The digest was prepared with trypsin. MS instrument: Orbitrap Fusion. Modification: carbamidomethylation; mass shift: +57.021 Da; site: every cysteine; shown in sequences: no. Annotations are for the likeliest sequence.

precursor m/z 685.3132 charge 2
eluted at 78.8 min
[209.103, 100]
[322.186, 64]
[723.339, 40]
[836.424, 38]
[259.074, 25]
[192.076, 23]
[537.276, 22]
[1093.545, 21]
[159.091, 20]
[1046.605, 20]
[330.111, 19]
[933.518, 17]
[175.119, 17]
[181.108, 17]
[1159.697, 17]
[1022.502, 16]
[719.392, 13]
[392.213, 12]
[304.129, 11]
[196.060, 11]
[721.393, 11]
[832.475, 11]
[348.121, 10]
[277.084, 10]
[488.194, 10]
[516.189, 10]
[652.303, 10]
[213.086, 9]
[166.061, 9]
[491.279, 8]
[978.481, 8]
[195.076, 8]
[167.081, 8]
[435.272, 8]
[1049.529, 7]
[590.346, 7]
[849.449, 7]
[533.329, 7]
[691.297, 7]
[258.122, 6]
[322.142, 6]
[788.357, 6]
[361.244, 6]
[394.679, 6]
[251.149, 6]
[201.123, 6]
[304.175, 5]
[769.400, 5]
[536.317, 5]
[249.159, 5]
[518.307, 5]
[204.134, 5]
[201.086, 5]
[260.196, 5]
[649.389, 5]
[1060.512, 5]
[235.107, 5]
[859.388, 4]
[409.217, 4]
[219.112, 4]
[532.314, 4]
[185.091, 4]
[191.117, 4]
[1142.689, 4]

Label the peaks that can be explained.
y1 = 175.119 | y3 = 409.217 | y4 = 537.276 | y5 = 652.303 | y6 = 723.339 | y7 = 836.424 | y8 = 1022.502 | y9 = 1093.545 | b2 = 277.084 | b3 = 348.121 | b2-CH4SO = 213.086 | b2-H2O = 259.074 | b3-H2O = 330.111 | b4-H2O = 516.189 | W immonium = 159.091

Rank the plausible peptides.
EM(+15.99)AWIADQYAR (confidence 99%)
Probably co-isolated: AHLLTIGETATIK, 2+, precursor 684.40. Ions: b2 = 209.103 | y2 = 260.196 | b3 = 322.186 | y3 = 361.244 | b4 = 435.272 | y5 = 533.329 | b5 = 536.317 | y7 = 719.392 | y8 = 832.475 | y9 = 933.518 | y10 = 1046.605 | y11 = 1159.697